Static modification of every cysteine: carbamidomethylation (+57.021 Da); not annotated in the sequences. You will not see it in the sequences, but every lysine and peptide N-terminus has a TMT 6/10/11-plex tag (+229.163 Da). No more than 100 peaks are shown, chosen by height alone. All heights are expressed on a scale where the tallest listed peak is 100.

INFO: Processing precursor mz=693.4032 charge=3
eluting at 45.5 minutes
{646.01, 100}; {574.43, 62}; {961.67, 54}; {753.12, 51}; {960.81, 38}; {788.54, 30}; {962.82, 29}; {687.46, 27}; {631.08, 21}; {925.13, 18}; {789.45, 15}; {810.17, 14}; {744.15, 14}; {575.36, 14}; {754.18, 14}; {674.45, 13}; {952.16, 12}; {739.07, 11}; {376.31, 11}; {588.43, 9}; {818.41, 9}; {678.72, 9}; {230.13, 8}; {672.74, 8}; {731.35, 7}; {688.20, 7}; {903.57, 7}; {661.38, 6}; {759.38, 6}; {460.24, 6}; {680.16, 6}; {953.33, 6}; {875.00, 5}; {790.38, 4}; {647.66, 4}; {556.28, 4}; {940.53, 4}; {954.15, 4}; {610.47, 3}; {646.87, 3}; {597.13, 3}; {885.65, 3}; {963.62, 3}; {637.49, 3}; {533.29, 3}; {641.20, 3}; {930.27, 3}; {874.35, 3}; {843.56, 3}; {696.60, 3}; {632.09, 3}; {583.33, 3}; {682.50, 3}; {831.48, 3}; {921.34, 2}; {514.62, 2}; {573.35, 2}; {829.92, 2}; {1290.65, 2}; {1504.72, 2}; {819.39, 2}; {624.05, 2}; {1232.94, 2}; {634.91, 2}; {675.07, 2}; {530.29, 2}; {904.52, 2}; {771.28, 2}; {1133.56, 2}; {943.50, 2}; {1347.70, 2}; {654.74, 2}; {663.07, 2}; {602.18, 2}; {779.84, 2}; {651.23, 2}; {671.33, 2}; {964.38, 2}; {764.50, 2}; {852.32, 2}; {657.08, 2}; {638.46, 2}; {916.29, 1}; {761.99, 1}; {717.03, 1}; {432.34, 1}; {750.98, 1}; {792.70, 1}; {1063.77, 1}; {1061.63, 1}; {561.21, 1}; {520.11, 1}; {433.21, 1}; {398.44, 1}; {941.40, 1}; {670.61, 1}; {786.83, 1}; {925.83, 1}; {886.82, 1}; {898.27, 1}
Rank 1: TETQEKN[+0.9840]TLPTK [very high]
Error: +0.1 ppm
Intensity explained: 53%
Cleavages seen: 8 of 11
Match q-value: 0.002
Organism: Homo sapiens
Observed mass: 2077.188 Da
Residues the ladder does not order: T1-E2, Q4-E5, P10-T11
Interpreted peaks: b(7)++ 646.01, y(3) 574.43, b(9)++ 753.12, y(5) 788.54, y(4) 687.46, y(7)++ 631.08, y(5) iso1 789.45, y(10)++ 810.17, b(9)-H2O++ 744.15, y(3) iso1 575.36, y(1) 376.31, b(6)++ 588.43, b(5) 818.41, y(6) 903.57, a(4) 661.38, y(9)++ 759.38, b(2) 460.24, y(6)-H2O 885.65, a(3) 533.29, b(8)++ 696.60, b(7) 1290.65, b(9) 1504.72, b(5) iso1 819.39, y(6) iso1 904.52, y(6)-H2O iso1 886.82

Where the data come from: Organism(s): Homo sapiens. Sample conditions: fraction: 18. Proteolysis: trypsin. Spectra from Orbitrap Fusion Lumos, fragmentation method CID. Fragment masses are of low resolution, good to about 0.5 m/z.